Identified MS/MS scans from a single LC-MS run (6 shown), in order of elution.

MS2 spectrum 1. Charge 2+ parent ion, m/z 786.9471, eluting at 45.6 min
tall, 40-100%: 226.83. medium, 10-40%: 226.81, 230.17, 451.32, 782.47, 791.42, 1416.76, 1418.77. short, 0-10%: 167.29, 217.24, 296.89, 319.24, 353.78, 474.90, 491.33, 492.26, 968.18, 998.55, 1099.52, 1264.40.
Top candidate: (tmtpro)-GGGVSEPAYK(tmtpro) - probable, 90%
Chemical formula: C58[13C]14H115N13[15N]4O21
Precursor error: -0.5 ppm
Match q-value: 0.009
Protein match: Bdellovibrio beta-sandwich domain-containing protein (Bd2907, Q6MJ76)
Residues: 271-280
Fragment matches: 451.32 y1 | 782.47 y4 | 791.42 b6 | 998.55 y6

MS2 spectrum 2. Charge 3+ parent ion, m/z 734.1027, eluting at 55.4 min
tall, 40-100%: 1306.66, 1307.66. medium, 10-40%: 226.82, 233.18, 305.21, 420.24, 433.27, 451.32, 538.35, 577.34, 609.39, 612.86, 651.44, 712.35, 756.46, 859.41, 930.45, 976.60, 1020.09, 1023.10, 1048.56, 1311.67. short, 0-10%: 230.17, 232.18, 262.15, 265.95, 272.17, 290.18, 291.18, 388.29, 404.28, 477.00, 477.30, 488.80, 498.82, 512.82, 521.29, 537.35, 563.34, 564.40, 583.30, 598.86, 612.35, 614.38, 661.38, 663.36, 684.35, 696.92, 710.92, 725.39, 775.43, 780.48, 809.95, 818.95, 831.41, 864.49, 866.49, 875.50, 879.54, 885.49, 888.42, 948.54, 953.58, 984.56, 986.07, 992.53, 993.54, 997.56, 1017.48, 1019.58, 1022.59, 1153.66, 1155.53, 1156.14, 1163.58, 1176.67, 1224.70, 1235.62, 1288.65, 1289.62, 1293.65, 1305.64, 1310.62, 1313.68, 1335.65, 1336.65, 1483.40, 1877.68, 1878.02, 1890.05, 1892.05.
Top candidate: (tmtpro)-SEK(tmtpro)AEAPVESLK(tmtpro) - confident, 99%
Chemical formula: C79[13C]21H169N17[15N]6O30
Precursor error: -3.2 ppm
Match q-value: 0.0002
Protein match: ATP-dependent RNA helicase (B9G79_16745, A0A1Z3NCA9)
Residues: 236-247
Fragment matches: 305.21 cleaved tag | 451.32 y1 | 477.30 b3^2 | 488.80 y6^2 | 512.82 b4^2 | 521.29 b2 | 564.40 y2 | 577.34 b5^2 | 612.86 b6^2 | 651.44 y3 | 661.38 b7^2 | 710.92 b8^2 | 775.43 b9^2 | 780.48 y4 | 809.95 b10-18^2 | 818.95 b10^2 | 866.49 b11-18^2 | 875.50 b11^2 | 879.54 y5 | 953.58 b3 | 976.60 y6 | 1153.66 b5 | 1176.67 y8 | 1224.70 b6
Likely interfering peptide: (tmtpro)-DYEFASK(tmtpro), charge 2, m/z 734.40; its peaks: 538.35 y2 | 583.30 b2 | 609.39 y3 | 712.35 b3 | 756.46 y4 | 859.41 b4 | 885.49 y5 | 930.45 b5 | 1017.48 b6 | 1048.56 y6

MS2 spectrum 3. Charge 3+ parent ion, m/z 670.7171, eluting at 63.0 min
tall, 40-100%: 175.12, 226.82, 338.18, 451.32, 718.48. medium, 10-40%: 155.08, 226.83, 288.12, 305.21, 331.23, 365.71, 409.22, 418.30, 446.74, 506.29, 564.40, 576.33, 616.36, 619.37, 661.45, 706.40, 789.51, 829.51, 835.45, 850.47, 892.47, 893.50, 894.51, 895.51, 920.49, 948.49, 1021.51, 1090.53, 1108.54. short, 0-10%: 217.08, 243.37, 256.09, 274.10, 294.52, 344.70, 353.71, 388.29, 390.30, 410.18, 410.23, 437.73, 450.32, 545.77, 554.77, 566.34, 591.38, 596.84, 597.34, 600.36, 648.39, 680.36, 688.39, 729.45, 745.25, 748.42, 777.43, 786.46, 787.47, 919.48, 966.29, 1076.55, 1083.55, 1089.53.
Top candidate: (tmtpro)-SNISEGESIAGPLK(tmtpro) - confident, 99%
Chemical formula: C75[13C]14H150N18[15N]4O29
Precursor error: +0.2 ppm
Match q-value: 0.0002
Protein match: General secretion pathway protein F (Bd1595, Q6MMN1)
Residues: 313-326
Fragment matches: 256.09 internal SEG-18 | 274.10 internal SEG | 305.21 cleaved tag | 331.23 y3^2 | 451.32 y1 | 506.29 b2 | 564.40 y2 | 591.38 a3 | 619.37 b3 | 661.45 y3 | 688.39 b4-18 | 706.40 b4 | 718.48 y4 | 789.51 y5 | 835.45 b5 | 892.47 b6 | 1021.51 b7 | 1090.53 b8-18 | 1108.54 b8

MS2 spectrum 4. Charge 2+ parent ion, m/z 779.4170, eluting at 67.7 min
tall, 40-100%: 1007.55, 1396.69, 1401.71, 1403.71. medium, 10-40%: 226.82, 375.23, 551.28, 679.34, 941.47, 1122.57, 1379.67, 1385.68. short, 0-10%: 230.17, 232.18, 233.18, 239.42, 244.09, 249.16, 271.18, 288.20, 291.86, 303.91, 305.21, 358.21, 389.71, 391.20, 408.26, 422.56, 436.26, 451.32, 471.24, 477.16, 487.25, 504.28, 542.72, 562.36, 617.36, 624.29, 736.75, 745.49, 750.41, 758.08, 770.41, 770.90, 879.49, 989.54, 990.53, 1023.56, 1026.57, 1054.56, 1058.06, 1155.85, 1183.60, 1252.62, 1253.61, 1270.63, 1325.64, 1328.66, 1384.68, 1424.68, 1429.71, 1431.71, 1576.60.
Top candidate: (tmtpro)-MDQVYIESIR - probable, 95%
Chemical formula: C62[13C]7H113N15[15N]2O21S
Precursor error: +0.1 ppm
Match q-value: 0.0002
Protein match: Type II secretion system protein GspN (Bd1583, Q6MMP3)
Residues: 73-82
Fragment matches: 271.18 y2-17 | 288.20 y2 | 305.21 cleaved tag | 358.21 y3-17 | 375.23 y3 | 391.20 internal QVY | 408.26 a1 | 436.26 b1 | 487.25 y4-17 | 504.28 y4 | 551.28 b2 | 617.36 y5 | 679.34 b3 | 770.41 precursor-18^2 | 770.90 precursor-17^2 | 879.49 y7 | 941.47 b5 | 989.54 y8-18 | 990.53 y8-17 | 1007.55 y8 | 1054.56 b6 | 1122.57 y9 | 1183.60 b7 | 1252.62 b8-18 | 1253.61 b8-17 | 1270.63 b8

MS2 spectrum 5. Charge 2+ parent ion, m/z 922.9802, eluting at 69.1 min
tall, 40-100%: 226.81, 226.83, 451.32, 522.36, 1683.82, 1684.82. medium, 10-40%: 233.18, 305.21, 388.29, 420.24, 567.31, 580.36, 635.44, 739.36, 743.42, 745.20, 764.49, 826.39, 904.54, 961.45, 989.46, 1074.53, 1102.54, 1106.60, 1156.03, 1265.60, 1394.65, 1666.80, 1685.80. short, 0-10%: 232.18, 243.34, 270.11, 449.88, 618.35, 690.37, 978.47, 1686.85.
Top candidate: (tmtpro)-DFGDSYLYEK(tmtpro) - confident, 99%
Chemical formula: C73[13C]14H127N13[15N]4O26
Precursor error: -1.7 ppm
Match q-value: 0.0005
Protein match: Uncharacterized protein (Bd2922, Q6MJ61)
Residues: 302-311
Fragment matches: 305.21 cleaved tag | 420.24 b1 | 451.32 y1 | 567.31 b2 | 580.36 y2 | 739.36 b4 | 743.42 y3 | 826.39 b5 | 989.46 b6 | 1102.54 b7 | 1106.60 y6 | 1265.60 b8 | 1394.65 b9

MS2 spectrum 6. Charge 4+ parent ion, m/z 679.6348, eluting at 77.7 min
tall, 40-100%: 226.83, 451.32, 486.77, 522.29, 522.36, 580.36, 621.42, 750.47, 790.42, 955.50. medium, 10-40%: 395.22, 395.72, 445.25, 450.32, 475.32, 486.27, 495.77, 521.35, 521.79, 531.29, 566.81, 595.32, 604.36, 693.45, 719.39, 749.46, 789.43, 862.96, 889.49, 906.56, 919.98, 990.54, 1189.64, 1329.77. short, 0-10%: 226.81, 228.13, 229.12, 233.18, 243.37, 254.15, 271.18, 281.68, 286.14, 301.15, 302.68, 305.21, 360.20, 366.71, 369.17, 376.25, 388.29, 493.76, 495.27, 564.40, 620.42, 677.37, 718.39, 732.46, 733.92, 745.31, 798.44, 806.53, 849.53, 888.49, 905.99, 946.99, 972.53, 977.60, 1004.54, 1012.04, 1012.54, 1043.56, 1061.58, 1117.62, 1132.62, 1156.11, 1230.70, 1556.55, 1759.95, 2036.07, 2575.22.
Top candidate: (tmtpro)-AVEQGASGLLVHEENALIEK(tmtpro) - confident, 99%
Chemical formula: C107[13C]14H201N27[15N]4O38
Precursor error: +0.0 ppm
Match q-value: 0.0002
Protein match: UDP-N-acetylmuramoyl-tripeptide--D-alanyl-D-alanine ligase (murF, Q6MIF5)
Residues: 58-77
Fragment matches: 281.68 y2-18^2 | 305.21 cleaved tag | 376.25 b1 | 451.32 y1 | 475.32 b2 | 580.36 y2 | 604.36 b3 | 693.45 y3 | 733.92 b12^2 | 789.43 b13-18^2 | 798.44 b13^2 | 806.53 y4 | 862.96 b14^2 | 919.98 b15^2 | 946.99 b16-17^2 | 955.50 b16^2 | 1004.54 b8 | 1012.04 b17^2 | 1012.54 b17^2 M+1 | 1117.62 b9 | 1230.70 b10 | 1329.77 b11
Likely interfering peptide: (tmtpro)-DIADAVTAAGVEVAK(tmtpro), charge 3, m/z 680.06; its peaks: 522.36 y2 | 621.42 y3 | 719.39 b4 | 750.47 y4 | 790.42 b5 | 849.53 y5 | 889.49 b6 | 906.56 y6 | 977.60 y7 | 990.54 b7 | 1061.58 b8 | 1132.62 b9 | 1189.64 b10

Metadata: The material is from Bdellovibrio bacteriovorus HD100. The enzyme used for digestion was trypsin. Spectrometer: Orbitrap Fusion Lumos.